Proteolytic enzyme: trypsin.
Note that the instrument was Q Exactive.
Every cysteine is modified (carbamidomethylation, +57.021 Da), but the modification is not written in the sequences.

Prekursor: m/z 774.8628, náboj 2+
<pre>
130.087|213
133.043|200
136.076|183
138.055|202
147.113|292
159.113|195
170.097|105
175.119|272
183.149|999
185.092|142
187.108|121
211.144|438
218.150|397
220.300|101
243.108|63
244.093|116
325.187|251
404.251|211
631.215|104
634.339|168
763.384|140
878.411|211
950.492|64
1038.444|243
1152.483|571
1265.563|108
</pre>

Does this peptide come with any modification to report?
Modifications to report: none.

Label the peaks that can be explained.
- 130.087: y1-NH3
- 133.043: immonium C(cam)
- 147.113: y1
- 159.113: a2
- 183.149: internal PL-CO
- 185.092: internal SP
- 187.108: b2
- 211.144: internal PL
- 218.150: y2
- 325.187: internal PLN
- 404.251: y4
- 634.339: y6
- 763.384: y7
- 878.411: y8
- 1038.444: y9
- 1152.483: y10
- 1265.563: y11

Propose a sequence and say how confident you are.
VSPLNCDETESVAK
Assignment confidence: 0.99

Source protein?
Histidine-rich glycoprotein (hrg, A0A915VF08), residues 22 to 35.

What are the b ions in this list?
b2.